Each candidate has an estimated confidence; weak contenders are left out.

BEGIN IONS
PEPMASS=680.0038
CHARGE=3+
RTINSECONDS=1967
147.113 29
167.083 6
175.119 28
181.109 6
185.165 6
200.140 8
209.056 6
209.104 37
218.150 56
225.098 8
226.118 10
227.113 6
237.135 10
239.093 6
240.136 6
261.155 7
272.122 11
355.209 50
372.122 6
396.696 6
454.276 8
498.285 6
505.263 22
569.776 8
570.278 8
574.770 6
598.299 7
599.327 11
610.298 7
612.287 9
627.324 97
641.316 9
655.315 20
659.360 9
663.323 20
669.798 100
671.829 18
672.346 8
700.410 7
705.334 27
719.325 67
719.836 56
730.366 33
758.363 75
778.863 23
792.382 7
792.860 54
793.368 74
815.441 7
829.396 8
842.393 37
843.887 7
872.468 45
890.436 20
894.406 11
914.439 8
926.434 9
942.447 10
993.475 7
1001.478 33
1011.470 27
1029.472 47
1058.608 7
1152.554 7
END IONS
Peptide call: RGNLGEMPSSHGDVFVHAK
Confidence: confident, 99%
Also possible: n/a
Theoretical neutral mass: 2036.9850 Da
Error: +2.2 ppm
Intensity explained: 72%
Bonds covered: 13 of 18
Residues whose order the peaks leave open: R1-G5, P8-S9
Peak identities:
147.113  y1
218.150  y2
355.209  y3
454.276  y4
700.410  y6
815.441  y7
872.468  y8
505.263  y9++
498.285  b5
627.324  b6
758.363  b7
942.447  b9
1029.472  b10
612.287  b12++
669.798  b13++
719.325  b14++
792.860  b15++
842.393  b16++
200.140  y2-H2O
610.298  b6-NH3
1011.470  b10-H2O
574.770  b11-H2O++
599.327  a6
730.366  a7
1001.478  a10
181.109  int(HA-CO)
209.104  int(HA)
225.098  int(SH)
237.135  int(VH)
272.122  int(PSS)
793.368  b15++ isotope

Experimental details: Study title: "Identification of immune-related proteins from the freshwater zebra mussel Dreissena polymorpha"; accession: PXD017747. The sample was taken from Dreissena polymorpha. The sample was digested using trypsin. Measurements were performed with Q Exactive HF as the instrument.